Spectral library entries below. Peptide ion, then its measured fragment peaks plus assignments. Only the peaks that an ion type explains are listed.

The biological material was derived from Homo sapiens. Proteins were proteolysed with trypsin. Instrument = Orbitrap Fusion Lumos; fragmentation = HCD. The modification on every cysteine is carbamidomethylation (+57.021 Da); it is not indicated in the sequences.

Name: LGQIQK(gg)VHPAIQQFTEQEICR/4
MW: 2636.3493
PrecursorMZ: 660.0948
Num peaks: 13
299.171 477 b3
335.152 258 y2
448.236 532 y3
540.307 142 b5
577.281 546 y4
593.831 196 b10++
650.380 259 b11++
705.339 837 y5
714.414 613 b12++
778.440 550 b13++
834.378 797 y6
935.427 999 y7
1018.575 194 b8
ID confidence: 99%

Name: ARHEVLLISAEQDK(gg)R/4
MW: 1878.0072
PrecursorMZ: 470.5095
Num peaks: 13
175.119 416 y1
297.160 479 b5++
353.704 323 b6++
410.246 435 b7++
417.257 789 y2
494.245 568 b4
593.315 611 b5
643.317 563 y4-NH3
660.346 709 y4
706.401 999 b6
789.380 493 y5
819.479 816 b7
947.463 438 y7
ID confidence: 99%